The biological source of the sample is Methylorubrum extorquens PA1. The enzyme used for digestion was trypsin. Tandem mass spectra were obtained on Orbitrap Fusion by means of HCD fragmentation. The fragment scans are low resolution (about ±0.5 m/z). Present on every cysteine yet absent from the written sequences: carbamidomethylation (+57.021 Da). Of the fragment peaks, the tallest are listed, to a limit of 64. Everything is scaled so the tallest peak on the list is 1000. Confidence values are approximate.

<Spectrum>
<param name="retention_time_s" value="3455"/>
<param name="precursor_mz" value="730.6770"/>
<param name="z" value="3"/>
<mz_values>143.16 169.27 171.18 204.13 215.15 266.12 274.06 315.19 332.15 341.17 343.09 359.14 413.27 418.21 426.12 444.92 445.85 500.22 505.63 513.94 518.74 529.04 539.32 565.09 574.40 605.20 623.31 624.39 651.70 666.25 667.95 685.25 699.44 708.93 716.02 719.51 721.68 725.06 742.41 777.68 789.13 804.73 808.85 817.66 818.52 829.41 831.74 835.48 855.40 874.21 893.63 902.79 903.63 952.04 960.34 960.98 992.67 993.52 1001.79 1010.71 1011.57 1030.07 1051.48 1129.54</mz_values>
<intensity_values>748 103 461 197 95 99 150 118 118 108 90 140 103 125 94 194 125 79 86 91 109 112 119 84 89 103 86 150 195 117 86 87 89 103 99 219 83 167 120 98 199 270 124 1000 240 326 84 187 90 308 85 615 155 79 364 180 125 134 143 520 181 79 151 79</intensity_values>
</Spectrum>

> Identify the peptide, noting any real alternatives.
GITDGLGCDATHYSPAELQGK, 99%

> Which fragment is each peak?
143.16 [a2], 171.18 [b2], 204.13 [y2], 315.19 [y3-NH3], 332.15 [y3], 359.14 [a4], 574.40 [y5], 708.93 [y13 2+], 716.02 [b14-H2O 2+], 742.41 [y7], 789.13 [y14 2+], 817.66 [y15 2+], 829.41 [y8], 874.21 [y16 2+], 902.79 [y17 2+], 960.34 [b10], 1010.71 [y19 2+], 1129.54 [y10]